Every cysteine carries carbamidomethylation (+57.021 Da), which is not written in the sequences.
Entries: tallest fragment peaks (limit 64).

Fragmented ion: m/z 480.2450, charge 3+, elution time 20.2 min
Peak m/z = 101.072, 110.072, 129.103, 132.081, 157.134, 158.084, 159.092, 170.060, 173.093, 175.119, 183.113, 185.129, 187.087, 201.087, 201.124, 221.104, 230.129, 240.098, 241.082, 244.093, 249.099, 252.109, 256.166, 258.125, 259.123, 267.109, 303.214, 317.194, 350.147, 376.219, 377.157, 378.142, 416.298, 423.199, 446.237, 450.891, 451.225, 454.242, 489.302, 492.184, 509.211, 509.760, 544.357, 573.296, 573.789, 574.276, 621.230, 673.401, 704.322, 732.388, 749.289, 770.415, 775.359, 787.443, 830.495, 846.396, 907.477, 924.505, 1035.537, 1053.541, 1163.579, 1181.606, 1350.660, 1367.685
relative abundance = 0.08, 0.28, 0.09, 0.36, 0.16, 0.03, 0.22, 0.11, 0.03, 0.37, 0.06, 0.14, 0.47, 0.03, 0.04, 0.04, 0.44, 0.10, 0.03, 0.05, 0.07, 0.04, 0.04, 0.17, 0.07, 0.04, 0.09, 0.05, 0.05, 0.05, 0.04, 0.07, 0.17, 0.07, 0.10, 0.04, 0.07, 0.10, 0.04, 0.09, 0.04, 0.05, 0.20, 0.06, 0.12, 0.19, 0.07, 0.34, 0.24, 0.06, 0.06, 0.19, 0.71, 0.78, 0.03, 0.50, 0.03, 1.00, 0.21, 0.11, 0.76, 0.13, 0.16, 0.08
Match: AWQEHNEQLKR (99%)
Modifications: none | Molecular formula: C62H95N21O19 | Intensity explained: 50% | From protein: Aminopeptidase (FUT82_05880, A0A0B7GV72) | Precursor neutral mass: 1437.713 Da | Order not shown by the fragments: none
Interpreted peaks: {"924.51": "y7", "787.44": "y6", "230.13": "a2", "175.12": "y1", "673.40": "y5", "110.07": "Imm-H", "159.09": "Imm-W", "1035.54": "y8-H2O", "544.36": "y4", "770.42": "y6-NH3", "416.30": "y3", "258.13": "b2", "1350.66": "y10-NH3", "1181.61": "y9", "1053.54": "y8", "454.24": "y7-NH3^2", "303.21": "y2", "101.07": "Imm-Q", "1367.69": "y10", "249.10": "internal EH-H2O", "244.09": "internal NE", "267.11": "internal EH", "252.11": "internal HN", "509.21": "internal QEHN", "907.48": "y7-NH3"}

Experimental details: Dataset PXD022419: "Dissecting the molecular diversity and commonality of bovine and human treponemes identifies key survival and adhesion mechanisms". Recorded for this sample: organism: Treponema phagedenis; material: cell pellet. Digestion enzyme: trypsin. MS used: Q Exactive.